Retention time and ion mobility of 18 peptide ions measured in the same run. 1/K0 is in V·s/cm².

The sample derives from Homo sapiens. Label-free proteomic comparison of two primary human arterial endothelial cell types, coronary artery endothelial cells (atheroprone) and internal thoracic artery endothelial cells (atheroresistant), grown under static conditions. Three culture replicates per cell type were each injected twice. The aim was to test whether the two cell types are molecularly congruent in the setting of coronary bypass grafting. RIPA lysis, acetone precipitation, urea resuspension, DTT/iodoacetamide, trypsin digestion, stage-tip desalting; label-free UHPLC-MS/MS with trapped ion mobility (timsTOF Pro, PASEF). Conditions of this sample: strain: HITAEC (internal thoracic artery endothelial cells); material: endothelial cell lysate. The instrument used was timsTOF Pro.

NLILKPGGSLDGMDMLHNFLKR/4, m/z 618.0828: 35.3 min, 1/K0 0.904
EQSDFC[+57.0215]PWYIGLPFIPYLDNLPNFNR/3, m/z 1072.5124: 47.1 min, 1/K0 1.100
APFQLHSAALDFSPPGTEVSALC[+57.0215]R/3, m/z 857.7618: 32.6 min, 1/K0 1.017
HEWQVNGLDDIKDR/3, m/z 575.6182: 18.5 min, 1/K0 0.872
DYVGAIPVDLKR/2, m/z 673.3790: 22.6 min, 1/K0 1.014
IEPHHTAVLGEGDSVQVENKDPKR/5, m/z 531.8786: 10.8 min, 1/K0 0.865
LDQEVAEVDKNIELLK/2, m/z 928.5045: 27.3 min, 1/K0 1.228
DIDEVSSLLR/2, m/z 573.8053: 27.8 min, 1/K0 0.881
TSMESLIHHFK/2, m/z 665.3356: 20.3 min, 1/K0 0.997
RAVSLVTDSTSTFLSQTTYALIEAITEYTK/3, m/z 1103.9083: 47.2 min, 1/K0 1.168
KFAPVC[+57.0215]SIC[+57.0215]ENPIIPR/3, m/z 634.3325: 25.5 min, 1/K0 0.936
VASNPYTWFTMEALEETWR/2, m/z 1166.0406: 45.6 min, 1/K0 1.249
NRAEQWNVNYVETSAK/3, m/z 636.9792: 17.9 min, 1/K0 0.888
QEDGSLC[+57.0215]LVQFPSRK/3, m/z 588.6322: 22.6 min, 1/K0 0.892
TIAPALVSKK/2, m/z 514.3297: 11.1 min, 1/K0 0.891
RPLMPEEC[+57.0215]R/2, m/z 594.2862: 9.8 min, 1/K0 0.914
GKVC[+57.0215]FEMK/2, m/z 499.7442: 11.2 min, 1/K0 0.867
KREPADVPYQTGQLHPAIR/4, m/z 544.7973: 14.6 min, 1/K0 0.859